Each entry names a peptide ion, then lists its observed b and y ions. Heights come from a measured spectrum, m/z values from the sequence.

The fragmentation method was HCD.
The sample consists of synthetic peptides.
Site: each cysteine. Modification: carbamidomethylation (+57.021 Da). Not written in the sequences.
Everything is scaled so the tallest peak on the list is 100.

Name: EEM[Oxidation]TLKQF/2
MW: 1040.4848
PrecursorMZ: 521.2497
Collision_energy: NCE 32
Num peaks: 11
166.086 100 y1
259.092 14 b2
294.145 41 y2
374.681 7 b6²⁺
406.128 13 b3
422.240 87 y3
535.324 30 y4
620.260 8 b5
636.372 30 y5
783.407 29 y6
876.413 11 b7

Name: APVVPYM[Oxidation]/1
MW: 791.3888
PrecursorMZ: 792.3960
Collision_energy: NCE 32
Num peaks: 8
166.053 22 y1
169.097 10 b2
268.166 38 b3
329.117 25 y2
367.234 17 b4
426.169 100 y3
464.287 1 b5
525.238 11 y4

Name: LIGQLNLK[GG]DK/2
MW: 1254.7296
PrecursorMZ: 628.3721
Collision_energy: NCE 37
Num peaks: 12
147.113 9 y1
227.175 36 b2
262.140 15 y2
284.197 5 b3
412.255 5 b4
504.278 66 y3
617.362 34 y4
731.405 50 y5
844.489 47 y6
972.547 13 y7
1029.569 100 y8
1142.653 9 y9

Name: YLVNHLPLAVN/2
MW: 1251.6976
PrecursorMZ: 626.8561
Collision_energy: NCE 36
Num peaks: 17
133.061 78 y1
232.129 19 y2
277.155 12 b2
303.166 2 y3
370.708 4 b6²⁺
419.235 9 b7²⁺
475.777 2 b8²⁺
490.266 4 b4
513.303 5 y5
626.387 2 y6
627.325 50 b5
740.409 100 b6
837.462 9 b7
950.546 22 b8
976.557 2 y9
1021.583 23 b9
1120.651 1 b10

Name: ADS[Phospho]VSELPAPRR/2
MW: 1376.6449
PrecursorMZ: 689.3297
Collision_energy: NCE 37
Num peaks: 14
175.119 65 y1
187.071 9 b2
354.070 4 b3
355.227 47 y6²⁺
419.748 9 y7²⁺
428.273 16 y3
463.264 26 y8²⁺
499.310 11 y4
512.799 29 y9²⁺
596.363 100 y5
709.447 22 y6
838.489 8 y7
925.521 37 y8
1024.590 6 y9

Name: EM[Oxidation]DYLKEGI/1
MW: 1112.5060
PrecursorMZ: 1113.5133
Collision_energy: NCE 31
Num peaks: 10
277.085 6 b2
392.112 26 b3
446.261 100 y4
555.176 43 b4
559.345 23 y5
668.260 21 b5
722.408 14 y6
796.355 8 b6
925.397 32 b7
982.419 9 b8

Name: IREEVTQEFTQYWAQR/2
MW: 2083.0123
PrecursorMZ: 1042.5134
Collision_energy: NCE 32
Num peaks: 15
175.119 100 y1
270.192 19 b2
528.278 59 b4
560.294 18 y4
723.357 19 y5
851.416 25 y6
952.464 22 y7
985.495 31 b8
1099.532 60 y8
1228.575 55 y9
1356.633 24 y10
1361.670 57 b11
1457.681 64 y11
1524.733 28 b12
1556.749 33 y12

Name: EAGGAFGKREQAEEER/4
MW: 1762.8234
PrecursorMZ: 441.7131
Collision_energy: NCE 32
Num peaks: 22
175.119 12 y1
201.087 2 b2
304.162 22 y2
411.206 5 y10³⁺
433.204 12 y3
460.229 38 y11³⁺
483.908 19 y12³⁺
502.915 28 y13³⁺
521.922 98 y14³⁺
523.747 8 y8²⁺
545.601 9 y15³⁺
562.247 9 y4
566.281 2 b11²⁺
587.794 11 y9²⁺
616.305 100 y10²⁺
633.284 7 y5
689.839 56 y11²⁺
725.358 13 y12²⁺
753.868 6 y13²⁺
761.342 2 y6
782.379 5 y14²⁺
890.385 3 y7

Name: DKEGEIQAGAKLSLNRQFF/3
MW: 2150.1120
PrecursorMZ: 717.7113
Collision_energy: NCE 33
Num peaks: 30
166.086 63 y1
244.129 61 b2
313.155 9 y2
373.172 50 b3
430.193 4 b4
559.236 13 b5
576.830 11 y9²⁺
597.314 9 y4
612.348 7 y10²⁺
620.830 4 b12²⁺
640.859 11 y11²⁺
664.346 4 b13²⁺
672.320 13 b6
676.378 20 y12²⁺
711.357 28 y5
740.407 15 y13²⁺
796.949 28 y14²⁺
824.441 28 y6
861.470 9 y15²⁺
871.416 4 b8
889.981 67 y16²⁺
911.473 100 y7
919.990 4 b17²⁺
954.502 59 y17²⁺
999.474 11 b10
1024.557 72 y8
1152.652 22 y9
1223.690 7 y10
1280.711 22 y11
1351.748 20 y12

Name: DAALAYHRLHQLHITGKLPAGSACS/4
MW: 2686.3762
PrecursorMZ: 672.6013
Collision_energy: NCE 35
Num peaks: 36
106.050 42 y1
187.071 100 b2
258.108 76 b3
266.081 80 y2
300.156 3 b8³⁺
337.118 3 y3
371.193 13 b4
424.150 1 y4
442.230 7 b5
506.272 1 b9²⁺
509.604 2 b13³⁺
547.299 1 b14³⁺
574.802 4 b10²⁺
580.981 2 b15³⁺
597.317 2 y17³⁺
599.988 1 b16³⁺
638.831 13 b11²⁺
642.687 3 b17³⁺
649.261 17 y7
649.830 1 y13²⁺
680.381 5 b18³⁺
695.373 15 b12²⁺
755.419 4 b21³⁺
762.345 3 y8
763.902 20 b13²⁺
784.429 5 b22³⁺
808.108 6 b23³⁺
810.766 5 y22³⁺
820.444 10 b14²⁺
834.445 6 y23³⁺
898.453 2 b8
899.479 5 b16²⁺
963.526 7 b17²⁺
1048.509 6 y11
1132.624 2 b21²⁺
1148.596 3 b10